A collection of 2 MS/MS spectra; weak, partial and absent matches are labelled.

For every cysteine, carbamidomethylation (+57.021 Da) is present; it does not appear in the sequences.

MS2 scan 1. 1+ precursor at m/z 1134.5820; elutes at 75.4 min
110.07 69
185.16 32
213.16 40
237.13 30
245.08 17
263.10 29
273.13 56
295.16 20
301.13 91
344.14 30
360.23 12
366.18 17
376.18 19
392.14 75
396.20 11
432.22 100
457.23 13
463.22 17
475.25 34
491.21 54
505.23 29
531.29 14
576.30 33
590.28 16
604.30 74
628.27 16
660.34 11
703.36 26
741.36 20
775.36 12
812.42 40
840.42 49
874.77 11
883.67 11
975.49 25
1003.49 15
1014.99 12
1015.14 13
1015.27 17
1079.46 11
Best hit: VIFDEVHYL (prob. 0.50); else VIFDEVHYI (prob. 0.50)
Fragment assignments (best match):
295.16  y2
432.22  y3
531.29  y4
660.34  y5
775.36  y6
213.16  b2
360.23  b3
475.25  b4
604.30  b5
703.36  b6
840.42  b7
1003.49  b8
185.16  a2
576.30  a5
812.42  a7
975.49  a8
237.13  int VH
245.08  int DE
263.10  int FD
273.13  int HY-CO
301.13  int HY
344.14  int DEV
366.18  int EVH
376.18  int IFD
392.14  int FDE
491.21  int FDEV
505.23  int IFDE
110.07  immonium H

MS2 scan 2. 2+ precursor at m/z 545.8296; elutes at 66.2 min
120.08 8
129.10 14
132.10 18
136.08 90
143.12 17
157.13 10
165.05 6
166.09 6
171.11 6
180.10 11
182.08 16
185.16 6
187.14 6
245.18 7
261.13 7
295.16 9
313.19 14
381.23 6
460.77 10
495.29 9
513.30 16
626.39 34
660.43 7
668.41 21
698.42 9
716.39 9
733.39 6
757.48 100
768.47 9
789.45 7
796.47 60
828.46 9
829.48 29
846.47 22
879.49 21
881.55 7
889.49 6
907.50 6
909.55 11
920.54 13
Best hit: GLYPSKSIIL (prob. 0.50); else GLYPSKSILL (prob. 0.50)
Fragment assignments (best match):
132.10  y1
245.18  y2
660.43  y6
757.48  y7
920.54  y8
460.77  y8^2+
171.11  b2
733.39  b7
846.47  b8
828.46  b8-H2O
143.12  a2
313.19  int PSK
513.30  int PSKSI
626.39  int PSKSII
136.08  immonium Y

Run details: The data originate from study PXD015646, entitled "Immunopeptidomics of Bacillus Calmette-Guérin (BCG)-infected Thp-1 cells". Conditions of this sample: organism: Homo sapiens infected with Mycobacterium bovis BCG; strain: THP-1; material: macrophage-like cells (PMA-differentiated); treatment: infection with BCG-GFP; extract: HLA class I-bound peptides (W6/32 immunoprecipitation); fraction: pooled odd HPLC fractions. Protease digestion: not performed. The instrument used was Orbitrap Fusion Lumos.